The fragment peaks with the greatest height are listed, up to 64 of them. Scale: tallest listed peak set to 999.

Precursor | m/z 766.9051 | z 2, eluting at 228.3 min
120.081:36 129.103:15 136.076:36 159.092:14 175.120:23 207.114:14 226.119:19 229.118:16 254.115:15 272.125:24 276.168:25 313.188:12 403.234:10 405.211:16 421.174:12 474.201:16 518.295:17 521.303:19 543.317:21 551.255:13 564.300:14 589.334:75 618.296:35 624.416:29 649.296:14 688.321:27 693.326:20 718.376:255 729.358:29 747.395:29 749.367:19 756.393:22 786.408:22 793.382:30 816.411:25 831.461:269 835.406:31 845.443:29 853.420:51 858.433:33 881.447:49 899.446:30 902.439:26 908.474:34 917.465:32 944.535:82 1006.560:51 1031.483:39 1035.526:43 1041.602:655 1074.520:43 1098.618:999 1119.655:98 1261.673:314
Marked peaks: 1098.618 -> y10, 1041.602 -> y9, 1261.673 -> y11, 831.461 -> y7, 718.376 -> y6, 589.334 -> y5, 136.076 -> imm. Y, 276.168 -> y2, 272.125 -> b3, 175.120 -> y1, 521.303 -> y9^2+, 518.295 -> y4, 474.201 -> b5-H2O, 405.211 -> y3, 254.115 -> b3-H2O
Best hit: EAAYGPLLEALETR (high)
Monoisotopic mass: 1531.7882 Da
Precursor error: +4.8 ppm
Explained intensity: 70%
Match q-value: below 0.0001
Order not shown by the fragments: E1-A3, P6-L7

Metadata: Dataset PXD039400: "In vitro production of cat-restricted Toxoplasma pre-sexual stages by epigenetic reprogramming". Organisms in this study: Homo sapiens and Toxoplasma gondii RH. Conditions of this sample: strain: RH AP2XII-1 mAID / AP2XI-2 mAID; material: infected human foreskin fibroblast cells; genotype: AP2XII-1 and AP2XI-2 conditional double knockdown (auxin-inducible degron); treatment: indole-3-acetic acid (AP2 depletion); time: 48 h; medium: DMEM with 10% fetal bovine serum. Protein digestion was performed with trypsin. MS used: Q Exactive HF.